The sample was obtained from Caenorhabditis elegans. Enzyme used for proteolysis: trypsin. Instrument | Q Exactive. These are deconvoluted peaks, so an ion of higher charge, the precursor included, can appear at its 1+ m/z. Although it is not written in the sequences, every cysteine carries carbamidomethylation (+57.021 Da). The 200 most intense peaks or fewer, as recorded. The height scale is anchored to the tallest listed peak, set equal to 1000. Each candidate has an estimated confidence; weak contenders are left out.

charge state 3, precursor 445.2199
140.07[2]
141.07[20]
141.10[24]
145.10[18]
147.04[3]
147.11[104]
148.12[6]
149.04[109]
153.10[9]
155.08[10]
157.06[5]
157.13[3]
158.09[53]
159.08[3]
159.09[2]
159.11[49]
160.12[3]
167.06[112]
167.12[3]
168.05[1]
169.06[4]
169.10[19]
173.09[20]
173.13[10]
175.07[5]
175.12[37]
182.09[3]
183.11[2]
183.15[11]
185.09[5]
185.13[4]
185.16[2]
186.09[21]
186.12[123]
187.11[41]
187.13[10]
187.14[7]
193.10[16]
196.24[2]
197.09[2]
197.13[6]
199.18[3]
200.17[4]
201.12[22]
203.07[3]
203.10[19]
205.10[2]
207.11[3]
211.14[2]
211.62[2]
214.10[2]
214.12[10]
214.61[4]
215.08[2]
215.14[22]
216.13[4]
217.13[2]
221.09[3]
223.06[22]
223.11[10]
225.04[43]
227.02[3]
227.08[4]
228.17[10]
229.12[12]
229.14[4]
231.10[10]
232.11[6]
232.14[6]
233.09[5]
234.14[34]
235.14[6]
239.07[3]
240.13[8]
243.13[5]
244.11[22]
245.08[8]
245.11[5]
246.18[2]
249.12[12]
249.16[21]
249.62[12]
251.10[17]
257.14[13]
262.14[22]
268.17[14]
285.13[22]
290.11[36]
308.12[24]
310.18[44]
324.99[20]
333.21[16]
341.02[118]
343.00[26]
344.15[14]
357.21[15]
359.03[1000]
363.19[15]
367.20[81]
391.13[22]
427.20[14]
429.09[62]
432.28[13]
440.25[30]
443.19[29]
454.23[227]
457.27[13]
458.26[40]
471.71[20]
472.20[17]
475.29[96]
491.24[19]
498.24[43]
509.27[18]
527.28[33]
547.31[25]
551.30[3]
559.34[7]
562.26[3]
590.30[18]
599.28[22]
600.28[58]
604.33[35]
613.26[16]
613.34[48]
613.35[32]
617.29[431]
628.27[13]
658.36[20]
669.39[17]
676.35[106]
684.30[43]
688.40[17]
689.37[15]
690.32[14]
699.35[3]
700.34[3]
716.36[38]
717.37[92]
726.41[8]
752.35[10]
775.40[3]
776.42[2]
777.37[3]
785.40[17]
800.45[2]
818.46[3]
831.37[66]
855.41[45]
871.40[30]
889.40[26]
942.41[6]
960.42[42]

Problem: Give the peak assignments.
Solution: y1 147.11 | y2 310.18 | y3 367.20 | y4 454.23 | y5 617.29 | y6 716.36 | b2 228.17 | b3 357.21 | b4 458.26 | y5-H2O 599.28 | y8-NH3 960.42 | b2-NH3 211.14 | b4-H2O 440.25 | b5-H2O 600.28 | b6-H2O 699.35 | a2 200.17 | YSG-H2O internal 290.11 | YSG internal 308.12 | ETC internal 391.13 | y1 iso1 148.12

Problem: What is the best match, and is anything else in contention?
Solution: KVETCVYSGYK
Chance of being right: 0.99

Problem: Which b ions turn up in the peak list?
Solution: b2, b3 and b4.

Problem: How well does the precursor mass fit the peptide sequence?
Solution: The expected m/z is 445.2201, making the error -0.4 ppm.

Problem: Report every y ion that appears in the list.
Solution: y1, y2, y3, y4, y5 and y6.

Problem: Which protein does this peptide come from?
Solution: Large ribosomal subunit protein eL24 (rpl-24, O01868), residues 2 to 12.